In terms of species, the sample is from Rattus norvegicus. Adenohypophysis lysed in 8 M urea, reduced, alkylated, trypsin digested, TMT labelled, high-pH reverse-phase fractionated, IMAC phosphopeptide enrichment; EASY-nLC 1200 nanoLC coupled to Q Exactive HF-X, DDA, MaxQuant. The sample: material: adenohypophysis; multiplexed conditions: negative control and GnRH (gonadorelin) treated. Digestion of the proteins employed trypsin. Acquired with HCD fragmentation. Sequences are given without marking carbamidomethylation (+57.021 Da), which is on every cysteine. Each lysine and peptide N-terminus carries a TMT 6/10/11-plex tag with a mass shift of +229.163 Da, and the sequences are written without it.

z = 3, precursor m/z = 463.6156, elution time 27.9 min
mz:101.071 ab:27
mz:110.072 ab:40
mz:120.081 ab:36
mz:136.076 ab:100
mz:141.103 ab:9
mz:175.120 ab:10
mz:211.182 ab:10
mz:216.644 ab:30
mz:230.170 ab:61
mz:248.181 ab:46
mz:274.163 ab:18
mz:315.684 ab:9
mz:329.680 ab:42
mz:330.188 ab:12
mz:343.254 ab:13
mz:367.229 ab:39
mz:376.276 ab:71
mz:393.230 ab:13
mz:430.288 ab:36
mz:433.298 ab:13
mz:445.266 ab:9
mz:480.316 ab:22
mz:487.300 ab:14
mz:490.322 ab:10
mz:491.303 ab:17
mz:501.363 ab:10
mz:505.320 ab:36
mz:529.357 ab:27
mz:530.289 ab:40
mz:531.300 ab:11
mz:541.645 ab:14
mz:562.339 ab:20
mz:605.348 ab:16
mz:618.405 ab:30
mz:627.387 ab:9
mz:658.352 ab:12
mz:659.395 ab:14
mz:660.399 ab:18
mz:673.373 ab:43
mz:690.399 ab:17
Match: YHQLLEK, firm
Modified residues: only the fixed ones; Monoisotopic mass: 1387.8229 Da; Error: +1.5 ppm; Source protein: Methionine--tRNA ligase, cytoplasmic (Mars1, D3Z941); Measured neutral mass: 1387.825 Da; Residues the ladder does not order: none
Identified fragments: 101.071 immonium Q, 110.072 immonium H, 136.076 immonium Y, 230.170 tag ion, 329.680 b3++, 376.276 y1, 393.230 b1, 505.320 y2, 530.289 b2, 618.405 y3, 658.352 b3